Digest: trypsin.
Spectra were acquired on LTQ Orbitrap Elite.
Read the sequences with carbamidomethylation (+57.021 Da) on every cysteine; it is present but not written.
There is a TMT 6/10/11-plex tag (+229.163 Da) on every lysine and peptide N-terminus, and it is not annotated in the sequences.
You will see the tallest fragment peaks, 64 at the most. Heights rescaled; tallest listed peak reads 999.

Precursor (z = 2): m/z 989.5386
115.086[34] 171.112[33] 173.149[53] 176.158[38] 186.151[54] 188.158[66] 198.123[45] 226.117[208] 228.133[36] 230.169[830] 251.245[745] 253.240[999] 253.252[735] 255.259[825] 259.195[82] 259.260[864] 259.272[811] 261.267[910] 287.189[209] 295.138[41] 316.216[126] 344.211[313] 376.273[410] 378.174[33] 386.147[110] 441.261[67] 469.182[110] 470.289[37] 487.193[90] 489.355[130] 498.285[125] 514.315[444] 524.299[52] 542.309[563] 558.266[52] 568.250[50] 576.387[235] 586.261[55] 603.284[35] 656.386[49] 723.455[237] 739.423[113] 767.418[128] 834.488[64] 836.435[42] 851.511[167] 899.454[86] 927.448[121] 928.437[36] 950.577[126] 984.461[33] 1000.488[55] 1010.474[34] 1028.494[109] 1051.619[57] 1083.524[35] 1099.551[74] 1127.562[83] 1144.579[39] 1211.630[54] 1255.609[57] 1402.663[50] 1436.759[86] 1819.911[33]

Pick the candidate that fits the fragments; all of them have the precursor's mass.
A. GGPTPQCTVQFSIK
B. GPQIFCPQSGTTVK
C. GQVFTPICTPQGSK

Pick A, GGPTPQCTVQFSIK.

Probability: 99%
Annotated peaks: y1 = 376.273 | y2 = 489.355 | y3 = 576.387 | y4 = 723.455 | y5 = 851.511 | y6 = 950.577 | y7 = 1051.619 | y10 = 1436.759 | b1 = 287.189 | b2 = 344.211 | b3 = 441.261 | b4 = 542.309 | b6 = 767.418 | b7 = 927.448 | b8 = 1028.494 | b9 = 1127.562 | b10 = 1255.609 | y5-NH3 = 834.488 | b4-H2O = 524.299 | a1 = 259.195 | a2 = 316.216 | a4 = 514.315 | a6 = 739.423 | a7 = 899.454 | int PQC = 386.147 | int TPQC = 487.193 | int PQCTV = 586.261 | intact tag = 230.169